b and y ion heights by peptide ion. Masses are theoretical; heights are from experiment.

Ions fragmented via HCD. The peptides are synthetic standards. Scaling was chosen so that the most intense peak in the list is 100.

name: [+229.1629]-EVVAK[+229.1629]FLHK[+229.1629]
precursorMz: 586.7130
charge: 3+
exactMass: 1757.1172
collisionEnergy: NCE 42
    (257.1710,4) [y2²⁺]
    (359.2128,54) [b1]
    (376.2757,100) [y1]
    (458.2812,32) [b2]
    (493.3260,22) [b5²⁺]
    (513.3347,55) [y2]
    (557.3496,27) [b3]
    (565.8762,5) [y5²⁺]
    (566.8602,25) [b6²⁺]
    (601.3947,13) [y6²⁺]
    (623.4022,19) [b7²⁺]
    (626.4187,18) [y3]
    (628.3867,16) [b4]
    (650.9289,14) [y7²⁺]
    (691.9316,8) [b8²⁺]
    (700.4631,12) [y8²⁺]
    (773.4871,22) [y4]
    (985.6447,4) [b5]
    (1132.7130,3) [b6]

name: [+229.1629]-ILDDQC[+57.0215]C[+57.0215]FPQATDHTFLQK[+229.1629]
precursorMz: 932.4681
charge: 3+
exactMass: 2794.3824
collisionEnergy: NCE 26
    (376.2757,10) [y1]
    (501.8003,14) [y6²⁺]
    (504.3343,10) [y2]
    (571.3653,10) [b3]
    (617.4184,5) [y3]
    (686.3922,10) [b4]
    (757.9119,19) [y11²⁺]
    (764.4868,10) [y4]
    (865.5345,10) [y5]
    (911.4614,100) [y13²⁺]
    (965.9349,5) [b14²⁺]
    (1113.0195,5) [y16²⁺]
    (1281.5806,10) [b8]

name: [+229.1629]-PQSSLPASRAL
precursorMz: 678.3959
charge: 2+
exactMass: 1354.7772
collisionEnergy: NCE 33
    (455.2816,17) [b2]
    (577.3300,100) [b9²⁺]
    (612.8485,33) [b10²⁺]
    (614.3621,33) [y6]
    (629.3456,33) [b4]
    (742.4297,83) [b5]

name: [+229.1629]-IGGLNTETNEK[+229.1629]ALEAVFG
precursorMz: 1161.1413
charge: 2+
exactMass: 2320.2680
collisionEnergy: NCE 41
    (223.1077,14) [y2]
    (343.2543,100) [b1]
    (400.2757,54) [b2]
    (457.2972,87) [b3]
    (570.3813,45) [b4]
    (684.4242,55) [b5]
    (785.4719,25) [b6]
    (808.4564,89) [b11²⁺]
    (843.9750,78) [b12²⁺]
    (900.5170,44) [b13²⁺]
    (914.5145,44) [b7]
    (965.0383,74) [b14²⁺]
    (1000.5569,19) [b15²⁺]
    (1015.5621,27) [b8]
    (1050.0911,3) [b16²⁺]
    (1063.6349,7) [y8]
    (1129.6051,18) [b9]
    (1192.6775,2) [y9]
    (1258.6477,28) [b10]
    (1615.9055,2) [b11]

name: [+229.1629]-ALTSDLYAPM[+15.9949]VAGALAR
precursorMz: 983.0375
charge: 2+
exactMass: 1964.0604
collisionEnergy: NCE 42
    (175.1190,43) [y1]
    (246.1561,7) [y2]
    (301.2073,100) [b1]
    (359.2401,5) [y3]
    (414.2914,38) [b2]
    (430.2773,5) [y4]
    (487.2987,5) [y5]
    (515.3391,15) [b3]
    (558.3358,8) [y6]
    (602.3711,4) [b4]
    (657.4042,6) [y7]
    (717.3980,56) [b5]
    (830.4821,23) [b6]
    (993.5454,14) [b7]
    (1064.5825,12) [b8]

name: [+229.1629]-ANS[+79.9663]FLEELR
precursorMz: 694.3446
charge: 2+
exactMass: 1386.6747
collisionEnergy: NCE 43
    (175.1190,95) [y1]
    (288.2030,100) [y2]
    (301.2073,36) [b1]
    (330.1898,7) [y5²⁺]
    (415.2502,27) [b2]
    (417.2456,23) [y3]
    (546.2882,8) [y4]
    (659.3723,6) [y5]
    (806.4407,7) [y6]
    (842.4011,2) [b5]
    (971.4437,2) [b6]

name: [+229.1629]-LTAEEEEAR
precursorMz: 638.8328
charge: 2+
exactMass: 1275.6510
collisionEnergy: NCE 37
    (175.1190,51) [y1]
    (246.1561,100) [y2]
    (343.2543,36) [b1]
    (375.1987,22) [y3]
    (444.3019,18) [b2]
    (504.2412,20) [y4]
    (515.3391,18) [b3]
    (633.2839,18) [y5]
    (644.3817,37) [b4]
    (762.3264,6) [y6]
    (773.4243,40) [b5]
    (833.3635,14) [y7]
    (902.4669,44) [b6]
    (934.4113,43) [y8]
    (1031.5094,41) [b7]
    (1102.5465,14) [b8]

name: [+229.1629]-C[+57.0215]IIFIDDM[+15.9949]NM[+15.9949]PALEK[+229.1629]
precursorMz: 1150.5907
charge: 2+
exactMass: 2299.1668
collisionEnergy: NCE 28
    (376.2757,73) [y1]
    (390.2009,45) [b1]
    (503.2849,64) [b2]
    (505.3183,36) [y2]
    (616.3690,100) [b3]
    (618.4024,23) [y3]
    (763.4374,68) [b4]
    (786.4922,86) [y5]
    (876.5215,64) [b5]
    (933.5276,9) [y6]
    (991.5484,59) [b6]
    (1047.5706,5) [y7]
    (1106.5753,45) [b7]
    (1194.6060,9) [y8]
    (1253.6107,5) [b8]
    (1309.6329,14) [y9]
    (1367.6537,5) [b9]
    (1424.6599,9) [y10]

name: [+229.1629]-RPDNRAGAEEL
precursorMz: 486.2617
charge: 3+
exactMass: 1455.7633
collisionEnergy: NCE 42
    (132.1019,65) [y1]
    (193.6393,17) [b1²⁺]
    (299.6791,100) [b3²⁺]
    (356.7006,5) [b4²⁺]
    (386.2713,22) [b1]
    (434.7512,8) [b5²⁺]
    (483.3241,3) [b2]
    (498.7805,17) [b7²⁺]
    (534.2990,19) [b8²⁺]
    (598.3510,30) [b3]
    (598.8203,35) [b9²⁺]
    (663.3416,8) [b10²⁺]
    (712.3940,5) [b4]
    (859.4268,21) [y8]
    (1071.5065,6) [y10]

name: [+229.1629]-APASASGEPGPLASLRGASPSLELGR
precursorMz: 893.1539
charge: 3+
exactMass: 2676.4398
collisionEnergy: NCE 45
    (175.1190,62) [y1]
    (232.1404,18) [y2]
    (294.1792,2) [y5²⁺]
    (301.2073,100) [b1]
    (345.2245,52) [y3]
    (398.2601,11) [b2]
    (469.2972,20) [b3]
    (474.2671,8) [y4]
    (556.3292,29) [b4]
    (571.8174,2) [y11²⁺]
    (587.3511,7) [y5]
    (627.3663,19) [b5]
    (628.3595,6) [y12²⁺]
    (671.8755,2) [y13²⁺]
    (674.3832,4) [y6]
    (707.3940,2) [y14²⁺]
    (714.3984,13) [b6]
    (771.4199,34) [b7]
    (812.4625,2) [y16²⁺]
    (840.9732,2) [y17²⁺]
    (858.4680,9) [y8]
    (874.9783,1) [b17²⁺]
    (889.4996,16) [y18²⁺]
    (900.4624,23) [b8]
    (910.4968,1) [b18²⁺]
    (929.5051,6) [y9]
    (982.5316,2) [y20²⁺]
    (986.5266,23) [y10]
    (997.5152,2) [b9]
    (1026.0476,1) [y21²⁺]
    (1054.5366,6) [b10]
    (1105.0822,1) [y23²⁺]
    (1140.6007,1) [y24²⁺]
    (1189.1272,1) [y25²⁺]

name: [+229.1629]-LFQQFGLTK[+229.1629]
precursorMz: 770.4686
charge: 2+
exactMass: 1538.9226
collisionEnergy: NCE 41
    (343.2543,100) [b1]
    (376.2757,48) [y1]
    (477.3234,41) [y2]
    (490.3227,51) [b2]
    (590.4075,24) [y3]
    (618.3813,41) [b3]
    (647.4290,32) [y4]
    (746.4398,28) [b4]
    (794.4974,23) [y5]
    (893.5082,10) [b5]
    (922.5559,8) [y6]
    (950.5297,16) [b6]
    (1050.6145,4) [y7]
    (1063.6138,6) [b7]
    (1164.6615,2) [b8]
    (1197.6830,7) [y8]

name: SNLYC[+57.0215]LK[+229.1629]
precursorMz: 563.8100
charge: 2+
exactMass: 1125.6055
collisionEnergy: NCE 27
    (202.0822,71) [b2]
    (315.1663,60) [b3]
    (376.2757,51) [y1]
    (406.7305,10) [y4²⁺]
    (463.2726,7) [y5²⁺]
    (478.2296,8) [b4]
    (489.3598,46) [y2]
    (638.2603,2) [b5]
    (649.3904,100) [y3]
    (751.3444,2) [b6]
    (812.4538,56) [y4]
    (925.5378,7) [y5]

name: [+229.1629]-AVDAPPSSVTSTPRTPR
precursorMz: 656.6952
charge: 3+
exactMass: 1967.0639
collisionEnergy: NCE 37
    (175.1190,11) [y1]
    (272.1717,9) [y2]
    (301.2073,21) [b1]
    (313.6903,5) [y5²⁺]
    (364.2141,2) [y6²⁺]
    (373.2194,5) [y3]
    (400.2757,10) [b2]
    (407.7301,2) [y7²⁺]
    (458.2540,4) [y8²⁺]
    (507.7882,3) [y9²⁺]
    (515.3027,75) [b3]
    (551.3042,3) [y10²⁺]
    (586.3398,100) [b4]
    (594.8202,1) [y11²⁺]
    (626.3733,6) [y5]
    (643.3466,8) [y12²⁺]
    (691.8730,41) [y13²⁺]
    (727.3915,77) [y14²⁺]
    (784.9050,10) [y15²⁺]
    (798.4332,7) [b14²⁺]
    (814.4530,5) [y7]
    (834.4392,9) [y16²⁺]
    (848.9570,2) [b15²⁺]
    (867.4774,4) [b7]
    (897.4834,7) [b16²⁺]
    (915.5007,6) [y8]
    (954.5094,9) [b8]
    (1014.5691,2) [y9]
    (1053.5778,2) [b9]
    (1101.6011,2) [y10]
    (1154.6255,1) [b10]
    (1188.6332,2) [y11]
    (1241.6575,2) [b11]
    (1285.6859,5) [y12]
    (1382.7386,3) [y13]

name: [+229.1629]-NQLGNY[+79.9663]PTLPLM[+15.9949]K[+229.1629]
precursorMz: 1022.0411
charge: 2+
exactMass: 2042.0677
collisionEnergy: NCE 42
    (344.2131,75) [b1]
    (376.2757,47) [y1]
    (472.2717,100) [b2]
    (523.3112,6) [y2]
    (585.3558,46) [b3]
    (642.3773,26) [b4]
    (733.4479,15) [y4]
    (756.4202,53) [b5]
    (846.5320,2) [y5]
    (999.4498,20) [b6]
    (1044.6324,2) [y7]
    (1096.5026,1) [b7]
    (1197.5503,2) [b8]
    (1310.6343,4) [b9]